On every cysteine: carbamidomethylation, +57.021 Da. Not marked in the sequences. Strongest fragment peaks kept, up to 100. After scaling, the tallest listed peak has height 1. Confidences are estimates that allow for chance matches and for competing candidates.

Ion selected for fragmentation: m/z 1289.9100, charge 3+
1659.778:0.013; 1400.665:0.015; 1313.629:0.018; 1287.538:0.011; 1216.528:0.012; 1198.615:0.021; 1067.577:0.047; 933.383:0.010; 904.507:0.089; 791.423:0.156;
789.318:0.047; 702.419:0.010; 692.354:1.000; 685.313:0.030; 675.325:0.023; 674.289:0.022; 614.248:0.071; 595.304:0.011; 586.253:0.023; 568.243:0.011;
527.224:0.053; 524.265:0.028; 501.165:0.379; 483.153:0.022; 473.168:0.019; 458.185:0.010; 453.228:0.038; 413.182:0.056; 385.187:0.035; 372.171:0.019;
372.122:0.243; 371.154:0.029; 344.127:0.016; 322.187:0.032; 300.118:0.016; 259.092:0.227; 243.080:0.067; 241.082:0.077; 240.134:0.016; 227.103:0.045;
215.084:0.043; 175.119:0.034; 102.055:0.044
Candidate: CVEELPEWNFDGSSTLQSEGSNSDMYLVPAAMFR with an M+1 precursor (high, 85%)
PTMs: only the fixed ones | Formula: C167H248N42O58S3 | Explained intensity: 66% | Backbone bonds with an ion: 12 of 33 | From protein: Glutamine synthetase (GLUL, P15104) | Location: 53-86
Identified fragments: [(175.119, "y1"), (322.187, "y2"), (453.228, "y3"), (524.265, "y4"), (595.304, "y5"), (692.354, "y6"), (791.423, "y7"), (904.507, "y8"), (1067.577, "y9"), (1198.615, "y10"), (1313.629, "y11"), (1400.665, "y12"), (675.325, "y6-NH3"), (1287.538, "b10-NH3"), (227.103, "PE internal"), (240.134, "PAA internal"), (241.082, "EE-H2O internal"), (259.092, "EE internal"), (413.182, "PEW internal"), (527.224, "PEWN internal"), (674.289, "PEWNF internal"), (789.318, "PEWNFD internal"), (102.055, "E immonium")]

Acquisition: Sample species: Homo sapiens. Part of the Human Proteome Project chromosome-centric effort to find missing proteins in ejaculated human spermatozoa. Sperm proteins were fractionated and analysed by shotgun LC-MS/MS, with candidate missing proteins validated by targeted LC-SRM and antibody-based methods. Experimental condition: material: ejaculated spermatozoa. Proteolysis was carried out with trypsin. The fragmentation method was HCD.